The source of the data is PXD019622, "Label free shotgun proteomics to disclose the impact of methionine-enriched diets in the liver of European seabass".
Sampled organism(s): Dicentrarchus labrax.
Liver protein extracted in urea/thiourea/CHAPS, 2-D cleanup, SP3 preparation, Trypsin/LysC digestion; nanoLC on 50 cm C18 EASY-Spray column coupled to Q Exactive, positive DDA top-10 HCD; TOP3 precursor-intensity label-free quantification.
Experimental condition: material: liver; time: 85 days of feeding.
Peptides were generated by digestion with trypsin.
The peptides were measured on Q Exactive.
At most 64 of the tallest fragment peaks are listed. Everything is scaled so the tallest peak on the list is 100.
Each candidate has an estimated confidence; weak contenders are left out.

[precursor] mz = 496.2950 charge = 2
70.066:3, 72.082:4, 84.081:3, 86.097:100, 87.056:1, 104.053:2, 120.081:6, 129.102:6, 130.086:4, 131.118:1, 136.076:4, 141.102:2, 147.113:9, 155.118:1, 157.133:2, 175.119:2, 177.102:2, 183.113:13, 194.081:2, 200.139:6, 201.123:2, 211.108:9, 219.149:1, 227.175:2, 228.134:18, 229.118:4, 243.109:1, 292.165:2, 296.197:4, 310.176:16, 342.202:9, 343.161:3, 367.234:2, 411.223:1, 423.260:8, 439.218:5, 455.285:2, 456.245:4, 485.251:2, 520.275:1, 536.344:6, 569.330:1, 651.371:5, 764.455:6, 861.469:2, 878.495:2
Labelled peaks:
- 147.113: y1 +K
- 310.176: y2 +Y
- 423.260: y3 +L
- 536.344: y4 +I
- 651.371: y5 +D
- 764.455: y6 +L
- 878.495: y7 +N
- 228.134: b2 +LN
- 456.245: b4 +LD
- 569.330: b5 +I
- 129.102: y1-H2O
- 130.086: y1-NH3
- 292.165: y2-H2O
- 861.469: y7-NH3
- 211.108: b2-NH3
- 439.218: b4-NH3
- 200.139: a2
- 201.123: internal-LD-CO
- 227.175: internal-IL
- 229.118: internal-LD
- 342.202: internal-LDI
- 343.161: internal-NLD
- 455.285: internal-LDIL
- 84.081: imm. K-NH3
- 86.097: imm. L/I
- 87.056: imm. N
- 136.076: imm. Y
Sequence: LNLDILYK
Chance of being right: 99%
Mods: none; Elemental formula: C47H78N10O13; Explained intensity: 82%; Source protein: Complement component c3-1 (C3, F8R8R0); Species: Dicentrarchus labrax